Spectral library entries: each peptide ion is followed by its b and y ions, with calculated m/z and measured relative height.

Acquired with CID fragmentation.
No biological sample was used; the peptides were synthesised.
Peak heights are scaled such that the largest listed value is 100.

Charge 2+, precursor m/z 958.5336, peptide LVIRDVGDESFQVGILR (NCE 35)
288.2030 = 1 = y2
326.2438 = 1 = b3
401.2871 = 1 = y3
458.3085 = 4 = y4
460.2716 = 1 = y8 2+
482.3449 = 5 = b4
499.2693 = 1 = b9 2+
542.7853 = 1 = b10 2+
557.3770 = 3 = y5
582.3064 = 1 = y10 2+
597.3719 = 15 = b5
610.8171 = 1 = y11 2+
616.3195 = 2 = b11 2+
660.3513 = 1 = y12 2+
680.3488 = 3 = b12 2+
685.4355 = 4 = y6
696.4403 = 4 = b6
729.8830 = 1 = b13 2+
753.4617 = 4 = b7
758.3937 = 3 = b14 2+
795.9153 = 4 = y14 2+
832.5040 = 5 = y7
852.4574 = 5 = y15 2+
868.4887 = 100 = b8
871.4778 = 2 = b16 2+
901.9916 = 6 = y16 2+
919.5359 = 27 = y8
997.5313 = 15 = b9
1048.5786 = 95 = y9
1084.5634 = 3 = b10
1163.6055 = 7 = y10
1220.6270 = 18 = y11
1231.6317 = 6 = b11
1319.6954 = 24 = y12
1359.6903 = 5 = b12
1434.7223 = 13 = y13
1458.7587 = 6 = b13
1515.7802 = 5 = b14
1590.8235 = 1 = y14
1628.8643 = 5 = b15
1703.9075 = 1 = y15
1741.9484 = 8 = b16

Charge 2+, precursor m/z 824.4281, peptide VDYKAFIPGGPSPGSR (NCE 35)
262.1510 = 1 = y2
319.1725 = 1 = y3
378.1660 = 2 = b3
406.2065 = 1 = y9 2+
416.2252 = 3 = y4
496.2660 = 1 = b9 2+
503.2572 = 1 = y5
506.2609 = 4 = b4
536.2827 = 1 = y11 2+
573.3031 = 1 = b11 2+
577.2980 = 10 = b5
600.3100 = 3 = y6
616.8192 = 1 = b12 2+
635.8488 = 8 = y13 2+
657.3315 = 4 = y7
665.3455 = 1 = b13 2+
693.8563 = 1 = b14 2+
714.3529 = 5 = y8
717.3804 = 44 = y14 2+
724.3665 = 15 = b6
737.3723 = 1 = b15 2+
774.8939 = 1 = y15 2+
811.4057 = 100 = y9
837.4505 = 43 = b7
924.4897 = 28 = y10
934.5033 = 2 = b8
991.5247 = 2 = b9
1048.5463 = 2 = b10
1071.5582 = 33 = y11
1142.5953 = 34 = y12
1145.5990 = 1 = b11
1232.6310 = 2 = b12
1270.6902 = 1 = y13
1329.6837 = 1 = b13
1386.7052 = 1 = b14
1433.7535 = 1 = y14
1473.7373 = 1 = b15

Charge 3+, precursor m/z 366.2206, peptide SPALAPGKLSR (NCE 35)
175.1190 = 1 = y1
185.0921 = 18 = b2
188.1212 = 1 = y3 2+
252.1686 = 1 = y4 2+
256.1292 = 8 = b3
262.1510 = 1 = y2
280.6794 = 2 = y5 2+
329.2057 = 20 = y6 2+
361.7134 = 1 = b8 2+
369.2133 = 1 = b4
375.2350 = 5 = y3
418.2554 = 2 = b9 2+
421.2664 = 29 = y8 2+
440.2504 = 2 = b5
456.7849 = 100 = y9 2+
461.7715 = 1 = b10 2+
503.3300 = 1 = y4
505.3113 = 10 = y10 2+
537.3031 = 1 = b6
560.3515 = 2 = y5
594.3246 = 1 = b7
657.4042 = 3 = y6
722.4196 = 1 = b8
728.4413 = 1 = y7
912.5625 = 1 = y9

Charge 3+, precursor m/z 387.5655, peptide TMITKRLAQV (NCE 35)
118.0863 = 3 = y1
233.0954 = 13 = b2
246.1448 = 1 = y2
288.1647 = 1 = b5 2+
293.6872 = 1 = y5 2+
317.1819 = 1 = y3
346.1795 = 1 = b3
408.2585 = 4 = y7 2+
422.7573 = 1 = b7 2+
430.2660 = 1 = y4
447.2272 = 1 = b4
458.2758 = 1 = b8 2+
464.8005 = 100 = y8 2+
522.3051 = 29 = b9 2+
530.3208 = 11 = y9 2+
575.3221 = 1 = b5
586.3671 = 1 = y5
731.4233 = 1 = b6
815.5098 = 1 = y7

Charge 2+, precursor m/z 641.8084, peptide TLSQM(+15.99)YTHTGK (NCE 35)
204.1343 = 3 = y2
215.1390 = 5 = b2
272.1479 = 1 = y5 2+
302.1711 = 2 = b3
305.1819 = 11 = y3
427.1973 = 1 = y7 2+
430.2296 = 2 = b4
442.2408 = 9 = y4
491.2266 = 4 = y8 2+
534.7426 = 100 = y9 2+
540.2449 = 1 = b9 2+
543.2885 = 10 = y5
568.7557 = 2 = b10 2+
577.2650 = 6 = b5
591.2846 = 6 = y10 2+
706.3519 = 15 = y6
740.3284 = 2 = b6
841.3760 = 2 = b7
853.3873 = 17 = y7
978.4349 = 12 = b8
981.4459 = 7 = y8
1068.4779 = 33 = y9
1079.4827 = 9 = b9
1136.5040 = 4 = b10
1181.5619 = 1 = y10

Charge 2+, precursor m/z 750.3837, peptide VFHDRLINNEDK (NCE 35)
247.1441 = 2 = b2
262.1397 = 18 = y2
384.2030 = 13 = b3
391.1823 = 7 = y3
423.2218 = 1 = y7 2+
441.2532 = 2 = b7 2+
498.2747 = 8 = b8 2+
499.2299 = 33 = b4
501.2724 = 2 = y8 2+
505.2253 = 15 = y4
555.2961 = 11 = b9 2+
558.7858 = 6 = y9 2+
619.2682 = 84 = y5
627.3153 = 77 = y10 2+
655.3311 = 20 = b5
677.3309 = 97 = b11 2+
700.8495 = 28 = y11 2+
732.3522 = 98 = y6
768.4152 = 21 = b6
845.4363 = 12 = y7
881.4992 = 100 = b7
995.5421 = 38 = b8
1001.5374 = 64 = y8
1109.5851 = 20 = b9
1116.5643 = 16 = y9
1238.6277 = 65 = b10
1253.6233 = 9 = y10
1353.6545 = 42 = b11
1400.6917 = 1 = y11